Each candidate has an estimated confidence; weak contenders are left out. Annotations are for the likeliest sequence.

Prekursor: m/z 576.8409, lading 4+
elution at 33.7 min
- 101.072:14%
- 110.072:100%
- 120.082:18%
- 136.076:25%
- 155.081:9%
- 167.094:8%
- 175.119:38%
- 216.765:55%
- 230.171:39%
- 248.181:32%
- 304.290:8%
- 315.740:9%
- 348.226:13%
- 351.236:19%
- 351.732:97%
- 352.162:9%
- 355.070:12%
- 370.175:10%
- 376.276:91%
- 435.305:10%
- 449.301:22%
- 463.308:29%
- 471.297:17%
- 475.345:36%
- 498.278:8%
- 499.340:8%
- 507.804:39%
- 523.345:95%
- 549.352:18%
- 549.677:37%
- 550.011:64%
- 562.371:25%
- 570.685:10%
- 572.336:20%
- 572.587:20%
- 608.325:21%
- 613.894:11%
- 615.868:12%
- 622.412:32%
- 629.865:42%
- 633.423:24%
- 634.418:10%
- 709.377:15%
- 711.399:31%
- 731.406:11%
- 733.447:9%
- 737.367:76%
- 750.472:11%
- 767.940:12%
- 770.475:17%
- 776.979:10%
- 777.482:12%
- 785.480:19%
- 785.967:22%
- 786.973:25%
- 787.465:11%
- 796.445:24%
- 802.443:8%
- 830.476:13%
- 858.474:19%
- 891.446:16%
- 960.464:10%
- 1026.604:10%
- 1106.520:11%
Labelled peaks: 376.28 (y1 +K(+229.16)) | 475.35 (y2 +V) | 770.48 (y5 +GHT) | 351.73 (b2(2+) +(+229.16)-K(+229.16)D) | 507.80 (b5(2+) +PSQ) | 629.87 (b7(2+) +PF) | 711.40 (b8(2+) +Y) | 767.94 (b9(2+) +L) | 796.45 (b10(2+) +G) | 348.23 (y4-18(2+)) | 572.34 (parent-18(4+)) | 572.59 (parent-17(4+)) | 101.07 (Imm-Q) | 110.07 (Imm-H) | 120.08 (Imm-F) | 136.08 (Imm-Y) | 230.17 (intact tag)
Putative peptide: (+229.16)-K(+229.16)DPSQPFYLGHTVK(+229.16) [0.99]
Modified residues: a TMT 6/10/11-plex tag on the N-terminus, a TMT 6/10/11-plex tag on K1 and a TMT 6/10/11-plex tag on K14
Mass error: +4.3 ppm
Matched intensity: 40%
Bond coverage: 8 of 13
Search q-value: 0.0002
Protein match: C1GALT1-specific chaperone 1 (C1galt1c1, Q499P3)
Location: 159-172
Protein's organism: Rattus norvegicus
Residues the ladder does not order: K1-D2, P3-Q5, P6-F7, H11-T12

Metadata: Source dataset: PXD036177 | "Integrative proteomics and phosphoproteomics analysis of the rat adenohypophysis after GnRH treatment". The sample was taken from Rattus norvegicus. Proteolysis: trypsin. Fragmentation was carried out by HCD, with Q Exactive HF as the instrument.